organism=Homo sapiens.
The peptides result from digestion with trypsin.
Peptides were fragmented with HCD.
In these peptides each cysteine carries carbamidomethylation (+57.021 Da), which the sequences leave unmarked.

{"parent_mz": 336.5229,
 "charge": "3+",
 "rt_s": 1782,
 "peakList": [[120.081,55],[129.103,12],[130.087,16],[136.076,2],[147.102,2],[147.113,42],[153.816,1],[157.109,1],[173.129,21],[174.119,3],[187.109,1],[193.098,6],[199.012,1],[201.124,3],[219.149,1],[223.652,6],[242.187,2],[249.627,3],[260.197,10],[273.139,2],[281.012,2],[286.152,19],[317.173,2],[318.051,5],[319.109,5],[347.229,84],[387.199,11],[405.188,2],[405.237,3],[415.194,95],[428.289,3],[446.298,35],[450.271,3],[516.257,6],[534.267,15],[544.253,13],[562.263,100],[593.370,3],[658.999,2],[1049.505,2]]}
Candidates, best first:
- REEFVSIK, probability 0.99
Error: +2.1 ppm
Bonds covered: 6 of 7
Organism: Homo sapiens
Order not fixed by the main ion series: R1-E2
Peaks accounted for:
562.263 → b4+
415.194 → b3+
347.229 → y3+
120.081 → imm(F)
147.113 → y1+
446.298 → y4+
173.129 → internal-SI-CO
286.152 → b2+
130.087 → y1-NH3+
534.267 → a4+
544.253 → b4-H2O+
129.103 → y1-H2O+
387.199 → a3+
260.197 → y2+
223.652 → y4++
593.370 → y5+
201.124 → internal-SI
428.289 → y4-H2O+
174.119 → y3++
242.187 → y2-H2O+
187.109 → internal-VS